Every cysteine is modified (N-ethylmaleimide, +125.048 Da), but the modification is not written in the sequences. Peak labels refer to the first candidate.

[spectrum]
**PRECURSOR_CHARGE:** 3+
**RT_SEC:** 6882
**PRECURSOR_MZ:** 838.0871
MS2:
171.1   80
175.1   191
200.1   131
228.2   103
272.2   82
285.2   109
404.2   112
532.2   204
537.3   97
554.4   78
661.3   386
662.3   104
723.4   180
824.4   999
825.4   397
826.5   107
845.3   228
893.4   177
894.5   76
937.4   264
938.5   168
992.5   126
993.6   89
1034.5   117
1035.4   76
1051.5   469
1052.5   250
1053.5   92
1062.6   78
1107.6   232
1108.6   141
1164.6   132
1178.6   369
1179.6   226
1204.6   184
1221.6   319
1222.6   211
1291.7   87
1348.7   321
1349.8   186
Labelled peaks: 175.1 = y1 +R, 404.2 = y3 +ND, 532.2 = y4 +Q, 661.3 = y5 +E, 824.4 = y6 +Y, 937.4 = y7 +I, 1051.5 = y8 +N, 1164.6 = y9 +L, 1221.6 = y10 +G, 537.3 = b5, 723.4 = b6 +W, 893.4 = b8 +LG, 992.5 = b9 +V, 1107.6 = b10 +D, 554.4 = b10 2+, 1178.6 = b11 +A, 1291.7 = b12 +L, 1348.7 = b13 +G, 845.3 = b16 2+ +LNI, 272.2 = y2-H2O, 1034.5 = y8-NH3, 1204.6 = y10-NH3, 662.3 = y5 isotope, 825.4 = y6 isotope, 894.5 = b8 isotope, 938.5 = y7 isotope, 993.6 = b9 isotope, 1035.4 = y8-NH3 isotope, 1052.5 = y8 isotope, 1108.6 = b10 isotope, 1179.6 = b11 isotope, 1222.6 = y10 isotope, 1349.8 = b13 isotope
Ranking:
- KGSELWLGVDALGLNIYEQNDR and a sodium ion in place of a proton (+21.982 Da), position not fixed by the fragments	probable
Measured neutral mass: 2511.239 Da

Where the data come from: Species listed for the study: Homo sapiens and Mus musculus. The sample: extract: in-gel tryptic digest. The proteins had been digested by trypsin. The measurements used Orbitrap Fusion Lumos as the mass spectrometer and HCD for fragmentation. Fragment m/z values are accurate only to about 0.5.